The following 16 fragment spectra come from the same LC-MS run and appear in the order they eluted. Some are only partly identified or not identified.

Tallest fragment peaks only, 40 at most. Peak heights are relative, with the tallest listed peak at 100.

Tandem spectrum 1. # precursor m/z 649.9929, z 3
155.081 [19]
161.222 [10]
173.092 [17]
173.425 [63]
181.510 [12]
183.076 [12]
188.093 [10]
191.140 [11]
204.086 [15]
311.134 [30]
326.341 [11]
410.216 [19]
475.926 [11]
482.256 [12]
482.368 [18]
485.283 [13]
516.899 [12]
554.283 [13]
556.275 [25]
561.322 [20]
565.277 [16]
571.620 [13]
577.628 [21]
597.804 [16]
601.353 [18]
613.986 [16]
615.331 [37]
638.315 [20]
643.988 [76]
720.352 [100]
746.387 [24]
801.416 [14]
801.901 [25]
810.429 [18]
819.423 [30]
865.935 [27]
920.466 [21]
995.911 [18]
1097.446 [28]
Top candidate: EAQQTKVDQTVADK[+58.0055]NSK (prob. 20%) or EAQQTKVDQTVADKNSK[+58.0055] (prob. 15%) or another sequence or form (prob. 65%)
Peaks accounted for for the first candidate: y6 = 720.352; parent-18^3+ = 643.988; y7 = 819.423; b3-18 = 311.134; y15-17^2+ = 865.935; b10-18^2+ = 556.275; y14-17^2+ = 801.901; y13^2+ = 746.387; y8 = 920.466; y7^2+ = 410.216; a2 = 173.092; b10^2+ = 565.277; y7-18 = 801.416; b2-18 = 183.076

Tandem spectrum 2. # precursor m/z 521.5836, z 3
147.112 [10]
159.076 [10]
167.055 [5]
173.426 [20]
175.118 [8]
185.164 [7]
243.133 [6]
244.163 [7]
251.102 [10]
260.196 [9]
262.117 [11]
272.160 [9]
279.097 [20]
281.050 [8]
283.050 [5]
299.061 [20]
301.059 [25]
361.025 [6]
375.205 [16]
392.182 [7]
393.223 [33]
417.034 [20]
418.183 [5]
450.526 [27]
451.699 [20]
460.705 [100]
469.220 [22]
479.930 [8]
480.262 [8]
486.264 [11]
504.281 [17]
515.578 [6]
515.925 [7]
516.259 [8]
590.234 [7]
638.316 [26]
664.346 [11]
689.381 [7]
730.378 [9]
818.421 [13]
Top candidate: TGEPM[+15.9949]NVEASK[+58.0055]TPK (prob. 35%) or another sequence or form (prob. 65%)
Peaks accounted for: y11^2+ = 638.316; y7 = 818.421; y1 = 147.112; b2 = 159.076; y2 = 244.163; y6 = 689.381; parent-18^3+ = 515.578

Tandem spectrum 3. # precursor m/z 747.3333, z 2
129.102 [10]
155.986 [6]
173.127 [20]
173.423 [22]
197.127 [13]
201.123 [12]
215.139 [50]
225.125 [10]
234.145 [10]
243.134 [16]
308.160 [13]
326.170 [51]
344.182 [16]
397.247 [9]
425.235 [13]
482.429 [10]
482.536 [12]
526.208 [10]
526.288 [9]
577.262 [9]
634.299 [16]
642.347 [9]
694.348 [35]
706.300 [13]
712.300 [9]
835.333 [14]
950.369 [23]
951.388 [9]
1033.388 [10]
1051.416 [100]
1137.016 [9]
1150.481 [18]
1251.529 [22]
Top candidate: EITVTDEENNN[+0.9840]SK (prob. 35%) or EITVTDEENN[+0.9840]NSK (prob. 35%) or EITVTDEEN[+0.9840]NNSK (prob. 30%)
Source protein: DNA-directed RNA polymerase subunit beta' (rpoC, C0D8B5)
Peaks accounted for for the first candidate: y9 = 1051.416; b3-18 = 326.170; a2 = 215.139; y8 = 950.369; y11 = 1251.529; int(TV-28) = 173.127; y10 = 1150.481; b2 = 243.134; b3 = 344.182; y7 = 835.333; b4-18 = 425.235; y6 = 706.300; int(TV) = 201.123; y1-18 = 129.102; b2-18 = 225.125; y9^2+ = 526.208; y2 = 234.145; y5 = 577.262; b5-18 = 526.288

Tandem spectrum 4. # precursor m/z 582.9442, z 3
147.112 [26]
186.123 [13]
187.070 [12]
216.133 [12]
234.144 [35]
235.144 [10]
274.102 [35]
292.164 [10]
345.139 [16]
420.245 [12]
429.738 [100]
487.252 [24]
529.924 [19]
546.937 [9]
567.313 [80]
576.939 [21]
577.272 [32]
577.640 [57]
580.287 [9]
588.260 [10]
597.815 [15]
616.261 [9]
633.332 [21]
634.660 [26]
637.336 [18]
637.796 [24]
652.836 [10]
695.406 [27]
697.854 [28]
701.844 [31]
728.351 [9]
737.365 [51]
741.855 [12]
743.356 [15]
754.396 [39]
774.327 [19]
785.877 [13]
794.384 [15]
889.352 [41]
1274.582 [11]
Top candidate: no reliable match

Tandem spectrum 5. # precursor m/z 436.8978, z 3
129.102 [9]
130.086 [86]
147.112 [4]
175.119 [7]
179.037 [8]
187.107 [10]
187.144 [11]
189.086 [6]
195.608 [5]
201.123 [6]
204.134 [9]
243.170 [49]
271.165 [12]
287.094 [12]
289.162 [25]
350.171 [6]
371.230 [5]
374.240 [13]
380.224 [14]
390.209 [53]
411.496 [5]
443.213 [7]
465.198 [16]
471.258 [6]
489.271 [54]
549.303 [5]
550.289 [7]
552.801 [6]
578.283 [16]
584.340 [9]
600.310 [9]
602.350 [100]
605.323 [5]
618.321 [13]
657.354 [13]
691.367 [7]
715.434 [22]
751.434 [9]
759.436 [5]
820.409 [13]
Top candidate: YK[+58.0055]DILEVTGGR (prob. 75%) or another sequence or form (prob. 25%)
Peaks accounted for: y4 = 390.209; y3 = 289.162; b4 = 578.283; b3 = 465.198; y6 = 618.321; b6 = 820.409; y6-18 = 600.310; b5 = 691.367; y1 = 175.119; a4 = 550.289; b2 = 350.171; y4^2+ = 195.608

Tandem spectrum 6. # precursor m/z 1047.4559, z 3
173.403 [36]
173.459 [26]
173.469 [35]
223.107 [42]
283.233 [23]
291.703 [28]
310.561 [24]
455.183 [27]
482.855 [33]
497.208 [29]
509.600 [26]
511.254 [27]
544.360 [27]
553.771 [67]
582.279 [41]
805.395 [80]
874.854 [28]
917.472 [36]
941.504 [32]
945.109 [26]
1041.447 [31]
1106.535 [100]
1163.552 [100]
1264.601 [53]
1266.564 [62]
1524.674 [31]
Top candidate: SYDNQGYDDRQYNGAQTGPGFSGGQGPFR with an M+1 precursor (prob. 60%) or another sequence or form (prob. 40%)
Peaks accounted for: y12 = 1163.552; y11 = 1106.535; y8 = 805.395; y11^2+ = 553.771; y24^2+ = 1266.564; y13 = 1264.601; a2 = 223.107; y12^2+ = 582.279; parent-17^3+ = 1041.447

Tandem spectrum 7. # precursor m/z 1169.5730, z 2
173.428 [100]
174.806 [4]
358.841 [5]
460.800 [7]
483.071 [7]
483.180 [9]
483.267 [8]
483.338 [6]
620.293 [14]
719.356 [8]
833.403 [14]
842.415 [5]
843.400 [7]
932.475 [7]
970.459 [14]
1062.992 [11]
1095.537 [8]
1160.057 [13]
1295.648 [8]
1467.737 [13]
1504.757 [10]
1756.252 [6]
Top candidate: LVADGGYGHTASLYVNVNETEK with an M+1 precursor (prob. 90%)
Source protein: Aldehyde-alcohol dehydrogenase (CLOSTASPAR_00305, C0CTK7)
Peaks accounted for: y7 = 833.403; y5 = 620.293; y13 = 1467.737; parent-18^2+ = 1160.057; y20^2+ = 1062.992; b15 = 1504.757; y9 = 1095.537; y6 = 719.356; y11 = 1295.648; y8 = 932.475

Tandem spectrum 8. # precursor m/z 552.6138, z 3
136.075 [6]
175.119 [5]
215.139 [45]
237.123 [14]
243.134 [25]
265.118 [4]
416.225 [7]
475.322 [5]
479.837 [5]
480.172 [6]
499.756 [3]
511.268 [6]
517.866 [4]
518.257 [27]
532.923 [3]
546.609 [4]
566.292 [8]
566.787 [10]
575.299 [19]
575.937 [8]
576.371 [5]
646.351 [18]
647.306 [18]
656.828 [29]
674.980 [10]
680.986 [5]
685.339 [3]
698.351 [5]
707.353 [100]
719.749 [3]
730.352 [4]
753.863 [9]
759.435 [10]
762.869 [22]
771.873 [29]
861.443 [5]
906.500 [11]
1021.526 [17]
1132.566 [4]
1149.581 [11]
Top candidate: no confident match

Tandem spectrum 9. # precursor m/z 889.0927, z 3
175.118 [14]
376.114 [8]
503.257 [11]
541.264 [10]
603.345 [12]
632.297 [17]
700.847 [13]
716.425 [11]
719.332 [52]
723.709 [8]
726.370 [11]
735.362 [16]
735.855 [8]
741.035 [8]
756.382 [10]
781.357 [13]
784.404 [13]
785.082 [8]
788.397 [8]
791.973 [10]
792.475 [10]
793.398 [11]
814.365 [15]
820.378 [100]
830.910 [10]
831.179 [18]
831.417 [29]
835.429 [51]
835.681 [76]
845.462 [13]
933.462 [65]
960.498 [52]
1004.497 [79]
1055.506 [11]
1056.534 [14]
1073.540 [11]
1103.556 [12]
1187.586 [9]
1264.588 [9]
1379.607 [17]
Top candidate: EGTTGLEEKQLVDC[+58.0055]VAITSENVDR with an M+1 precursor (prob. 90%)
Source protein: D-ribose ABC transporter substrate-binding protein (WMQ36_02005, A0ABV1D021)
Peaks accounted for: y7 = 820.378; y9 = 1004.497; y8 = 933.462; y6 = 719.332; y5 = 632.297; y12 = 1379.607; y1 = 175.118; b14^2+ = 781.357; b13^2+ = 700.847; y10 = 1103.556; y4 = 503.257; b10-18 = 1055.506; b6-18 = 541.264; y11 = 1264.588; int(VDC[+58.0055]) = 376.114

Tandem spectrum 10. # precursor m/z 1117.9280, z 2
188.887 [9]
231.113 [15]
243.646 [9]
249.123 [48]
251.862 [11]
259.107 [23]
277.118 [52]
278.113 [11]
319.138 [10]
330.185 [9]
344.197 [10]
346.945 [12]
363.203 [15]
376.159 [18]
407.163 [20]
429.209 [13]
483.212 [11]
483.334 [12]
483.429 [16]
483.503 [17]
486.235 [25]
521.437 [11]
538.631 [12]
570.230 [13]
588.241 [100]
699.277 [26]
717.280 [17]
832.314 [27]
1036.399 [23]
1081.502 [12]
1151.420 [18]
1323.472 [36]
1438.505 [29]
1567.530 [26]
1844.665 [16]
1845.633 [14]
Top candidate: EFIGGYEDGDDGFDEPDGHY with an M+1 precursor (prob. 99%)
Source protein: PH domain-containing protein (WMQ36_18935, A0ABV1DBI5)
Peaks accounted for: y5 = 588.241; b2 = 277.118; a2 = 249.123; y12 = 1323.472; y13 = 1438.505; y7 = 832.314; y14 = 1567.530; y6-18 = 699.277; b5-18 = 486.235; b2-18 = 259.107; y9 = 1036.399; int(PDGH) = 407.163; y10 = 1151.420; y3 = 376.159; y6 = 717.280; y17 = 1844.665; b4-18 = 429.209; y5-18 = 570.230; int(GGY) = 278.113; y2 = 319.138

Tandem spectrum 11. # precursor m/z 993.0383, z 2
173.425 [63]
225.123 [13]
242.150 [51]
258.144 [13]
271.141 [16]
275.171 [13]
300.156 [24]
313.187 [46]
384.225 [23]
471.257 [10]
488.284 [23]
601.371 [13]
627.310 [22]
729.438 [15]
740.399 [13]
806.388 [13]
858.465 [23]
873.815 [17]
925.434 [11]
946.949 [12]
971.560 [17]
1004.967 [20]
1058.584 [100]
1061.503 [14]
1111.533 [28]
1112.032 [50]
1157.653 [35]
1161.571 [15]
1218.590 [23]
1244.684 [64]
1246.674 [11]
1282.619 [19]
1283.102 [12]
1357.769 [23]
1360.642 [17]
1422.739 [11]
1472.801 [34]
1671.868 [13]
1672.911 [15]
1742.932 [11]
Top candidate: IQAAQDLSVSLEQLNVQK with an M+1 precursor (prob. 99%)
Source protein: OadG family protein (WMQ36_28290, A0ABV1DES6)
Peaks accounted for: y9 = 1058.584; y11 = 1244.684; b2 = 242.150; b3 = 313.187; y10 = 1157.653; y13 = 1472.801; b4 = 384.225; y12 = 1357.769; y7 = 858.465; y4 = 488.284; b6 = 627.310; y8 = 971.560; int(QAA) = 271.141; y2-17 = 258.144; b7 = 740.399; b2-17 = 225.123; y5 = 601.371; y2 = 275.171; y16 = 1742.932; y4-17 = 471.257

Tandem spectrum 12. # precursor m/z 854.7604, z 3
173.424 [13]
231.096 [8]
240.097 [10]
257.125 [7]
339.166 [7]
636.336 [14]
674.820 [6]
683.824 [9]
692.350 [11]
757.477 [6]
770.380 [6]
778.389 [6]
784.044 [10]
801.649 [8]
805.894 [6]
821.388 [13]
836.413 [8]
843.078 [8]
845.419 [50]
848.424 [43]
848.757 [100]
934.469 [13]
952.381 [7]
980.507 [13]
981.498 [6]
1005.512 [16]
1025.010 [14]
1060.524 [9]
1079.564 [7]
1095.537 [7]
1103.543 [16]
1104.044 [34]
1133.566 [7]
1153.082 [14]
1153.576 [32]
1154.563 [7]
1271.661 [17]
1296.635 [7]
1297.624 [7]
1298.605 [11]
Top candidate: QQVSANSDRLSELQALESELSEK with an M+1 precursor (prob. 75%) or QQVSAN[+0.9840]SDRLSELQALESELSEK (prob. 15%)
Source protein: Serine--tRNA ligase (serS, C0D9C7)
Peaks accounted for for the first candidate: parent-17^3+ = 848.757; parent-18^3+ = 848.424; y20^2+ 13C = 1104.044; y21^2+ 13C = 1153.576; y20^2+ = 1103.543; y9 = 1005.512; y21^2+ = 1153.082; y7 = 821.388; y8 = 934.469; y6 = 692.350; b12-17 = 1298.605; b2-17 = 240.097; b2 = 257.125; b3-17 = 339.166; b12-18 = 1297.624; y10 = 1133.566; b14-17^2+ = 770.380; b15-17^2+ = 805.894

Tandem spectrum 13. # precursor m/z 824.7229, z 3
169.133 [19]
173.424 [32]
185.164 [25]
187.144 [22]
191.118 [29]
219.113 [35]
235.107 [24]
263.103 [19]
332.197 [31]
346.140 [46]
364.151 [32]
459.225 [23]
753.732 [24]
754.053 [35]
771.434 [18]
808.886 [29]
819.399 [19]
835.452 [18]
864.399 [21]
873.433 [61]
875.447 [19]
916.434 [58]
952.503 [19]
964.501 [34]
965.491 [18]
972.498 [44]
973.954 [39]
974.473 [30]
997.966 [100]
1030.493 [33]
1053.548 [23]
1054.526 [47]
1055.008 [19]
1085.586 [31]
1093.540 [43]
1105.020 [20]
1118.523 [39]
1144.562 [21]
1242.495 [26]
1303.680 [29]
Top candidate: DFTIYSQGGEAAIHYLNEEGTR with an M+1 precursor (prob. 90%)
Source protein: Diaminopimelate epimerase (dapF, A0A3E2VQ41)
Peaks accounted for: y18^2+ = 997.966; y17^2+ = 916.434; b3-18 = 346.140; y9 = 1118.523; b3 = 364.151; y15^2+ = 808.886; a2 = 235.107; b4-18 = 459.225; y16-17^2+ = 864.399; b2 = 263.103

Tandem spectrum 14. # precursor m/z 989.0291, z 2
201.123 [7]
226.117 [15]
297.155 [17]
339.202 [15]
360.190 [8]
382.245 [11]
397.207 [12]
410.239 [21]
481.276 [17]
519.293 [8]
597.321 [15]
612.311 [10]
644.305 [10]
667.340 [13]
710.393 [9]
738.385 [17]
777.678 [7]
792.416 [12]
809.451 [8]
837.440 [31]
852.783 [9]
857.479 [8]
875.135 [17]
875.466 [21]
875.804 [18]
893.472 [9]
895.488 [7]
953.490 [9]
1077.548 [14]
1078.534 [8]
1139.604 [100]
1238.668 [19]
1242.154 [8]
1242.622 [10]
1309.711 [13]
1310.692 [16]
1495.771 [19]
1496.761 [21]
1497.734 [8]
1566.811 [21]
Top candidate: APQIAGEAVPGQFLSLYSK with an M+1 precursor (prob. 99%)
Source protein: Dihydroorotate dehydrogenase B (NAD(+)), electron transfer subunit (pyrK, A0A3E2VMP1)
Peaks accounted for: y10 = 1139.604; b9 = 837.440; b4 = 410.239; y15 = 1566.811; y14 = 1495.771; y11 = 1238.668; b3 = 297.155; b8 = 738.385; b5 = 481.276; y5 = 597.321; int(PQ) = 226.117; int(PQI) = 339.202; y12 = 1309.711; b7 = 667.340; y3 = 397.207; a4 = 382.245; y7 = 857.479; a9 = 809.451; int(LS) = 201.123

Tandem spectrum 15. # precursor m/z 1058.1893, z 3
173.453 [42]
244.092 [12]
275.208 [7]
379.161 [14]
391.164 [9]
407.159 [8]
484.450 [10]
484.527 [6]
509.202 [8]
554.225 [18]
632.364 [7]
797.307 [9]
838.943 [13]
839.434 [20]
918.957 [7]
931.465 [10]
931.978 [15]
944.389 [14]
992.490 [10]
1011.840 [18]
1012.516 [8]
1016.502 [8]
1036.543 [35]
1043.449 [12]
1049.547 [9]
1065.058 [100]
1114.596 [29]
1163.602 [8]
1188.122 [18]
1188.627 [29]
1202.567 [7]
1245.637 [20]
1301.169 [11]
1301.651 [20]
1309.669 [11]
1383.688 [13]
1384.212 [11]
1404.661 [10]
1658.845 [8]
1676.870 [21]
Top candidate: AGDYFQDFVGPLGQPSEFVKEDLEEVKK with an M+1 precursor (prob. 90%)
Peaks accounted for: y19^2+ = 1065.058; y18^2+ = 1036.543; y20^2+ = 1114.596; y21^2+ 13C = 1188.627; y14 = 1676.870; y22^2+ = 1245.637; y21^2+ = 1188.122; b5 = 554.225; a4 = 379.161; b8 = 944.389; y14^2+ = 838.943; b9 = 1043.449; b3 = 244.092; y23^2+ = 1309.669; y23-17^2+ = 1301.169; y16^2+ = 931.465; b7 = 797.307; y14-18 = 1658.845; b4 = 407.159; y5 = 632.364; y2 = 275.208

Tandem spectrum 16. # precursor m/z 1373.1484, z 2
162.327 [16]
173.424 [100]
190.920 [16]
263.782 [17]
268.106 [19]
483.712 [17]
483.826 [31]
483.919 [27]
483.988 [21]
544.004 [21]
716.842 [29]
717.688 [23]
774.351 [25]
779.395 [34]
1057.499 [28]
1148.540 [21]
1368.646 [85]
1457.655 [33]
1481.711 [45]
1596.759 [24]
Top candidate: TGAGNDYLGWIDLPVDYDKEEFAR with an M+1 precursor (prob. 60%) or another sequence or form (prob. 40%)
Peaks accounted for: y11 = 1368.646; y8 = 1057.499; b8-18 = 774.351; y13 = 1596.759; b11 = 1148.540

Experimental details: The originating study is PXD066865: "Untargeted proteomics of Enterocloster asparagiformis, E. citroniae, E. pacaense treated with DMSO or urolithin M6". Conditions of this sample: material: cell lysate; treatment: vehicle (DMSO); time: 4 h. Digestion of the proteins employed trypsin. Spectra from Orbitrap Fusion.